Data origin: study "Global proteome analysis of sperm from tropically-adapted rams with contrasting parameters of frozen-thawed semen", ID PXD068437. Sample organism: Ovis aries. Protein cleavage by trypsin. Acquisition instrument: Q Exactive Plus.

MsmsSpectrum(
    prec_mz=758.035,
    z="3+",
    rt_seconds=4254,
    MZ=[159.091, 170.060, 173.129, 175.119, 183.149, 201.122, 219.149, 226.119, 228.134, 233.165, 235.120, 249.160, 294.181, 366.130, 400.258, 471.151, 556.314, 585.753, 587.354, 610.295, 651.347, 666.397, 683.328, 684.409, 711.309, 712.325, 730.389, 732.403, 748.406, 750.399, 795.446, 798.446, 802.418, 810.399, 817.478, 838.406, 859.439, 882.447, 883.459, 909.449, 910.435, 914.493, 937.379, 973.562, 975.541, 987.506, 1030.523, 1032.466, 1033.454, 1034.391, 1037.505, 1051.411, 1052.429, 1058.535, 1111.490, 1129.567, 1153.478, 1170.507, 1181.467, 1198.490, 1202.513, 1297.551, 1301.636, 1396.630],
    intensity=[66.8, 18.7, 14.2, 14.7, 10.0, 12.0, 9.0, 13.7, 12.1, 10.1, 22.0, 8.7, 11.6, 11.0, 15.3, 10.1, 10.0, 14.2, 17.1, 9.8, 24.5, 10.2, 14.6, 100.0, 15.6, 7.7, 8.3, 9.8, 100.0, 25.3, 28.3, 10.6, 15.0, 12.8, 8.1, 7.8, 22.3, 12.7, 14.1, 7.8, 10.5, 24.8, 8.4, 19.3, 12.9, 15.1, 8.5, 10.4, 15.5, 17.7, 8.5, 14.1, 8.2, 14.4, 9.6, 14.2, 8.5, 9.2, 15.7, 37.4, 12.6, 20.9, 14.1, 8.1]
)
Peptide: WGEDPHSQGGFVVQPPM(ox)LFK - fairly high, 90%
PTMs: oxidation on M17; Formula: C105H150N26O29S; Intensity explained: 44%; Backbone bonds with an ion: 9 of 19; Observed mass: 2271.083 Da
Fragment ions: W immonium 159.091 | y(2) 294.181 | y(5)-64 587.354 | y(5) 651.347 | y(6)-64 684.409 | y(13)^2+ 732.403 | y(6) 748.406 | y(7)-17 859.439 | b(8) 937.379 | y(8) 975.541 | b(10)-17 1034.391 | b(10) 1051.411 | b(11)-17 1181.467 | b(11) 1198.490 | b(12) 1297.551 | b(13) 1396.630